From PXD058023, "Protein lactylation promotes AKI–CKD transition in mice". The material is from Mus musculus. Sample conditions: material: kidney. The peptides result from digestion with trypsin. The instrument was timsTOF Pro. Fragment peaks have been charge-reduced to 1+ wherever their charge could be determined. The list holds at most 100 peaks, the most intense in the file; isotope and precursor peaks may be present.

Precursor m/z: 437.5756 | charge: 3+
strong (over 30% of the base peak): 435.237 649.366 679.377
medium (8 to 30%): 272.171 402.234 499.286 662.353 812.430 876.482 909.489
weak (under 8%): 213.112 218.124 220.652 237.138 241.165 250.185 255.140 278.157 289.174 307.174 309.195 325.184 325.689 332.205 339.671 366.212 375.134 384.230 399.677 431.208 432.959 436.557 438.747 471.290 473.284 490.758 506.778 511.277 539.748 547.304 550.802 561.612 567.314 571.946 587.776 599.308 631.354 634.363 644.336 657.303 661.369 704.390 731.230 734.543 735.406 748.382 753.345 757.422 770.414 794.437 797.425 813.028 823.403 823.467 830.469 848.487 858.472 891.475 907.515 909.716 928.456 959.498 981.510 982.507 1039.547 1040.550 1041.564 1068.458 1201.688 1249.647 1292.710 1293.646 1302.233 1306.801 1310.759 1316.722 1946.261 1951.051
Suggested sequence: KTTAPYK(+86.04)YPR, fairly confident, 90%
Mods: hydroxyisobutyrylation on K7
Elemental formula: C61H95N15O17
Calculated monoisotopic mass: 1309.7030 Da
Mass error: +1.5 ppm
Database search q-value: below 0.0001
From protein: Acyl-coenzyme A synthetase ACSM3, mitochondrial (Acsm3, Q3UNX5)
Species: Mus musculus
Neutral mass: 1309.705 Da
Order not fixed by the main ion series: K1-T3, P9-R10
Annotation:
218.124	y3(2+)
255.140	y2-17
272.171	y2
325.184	y4(2+)
384.230	b4-18
402.234	b4
435.237	y3
471.290	a5
490.758	y7(2+)
499.286	b5
511.277	b8-18(2+)
631.354	y4-18
644.336	b6-18
649.366	y4
662.353	b6
812.430	y5
848.487	a7
858.472	b7-18
876.482	b7
909.489	y6
1039.547	b8
1040.550	b8 isotope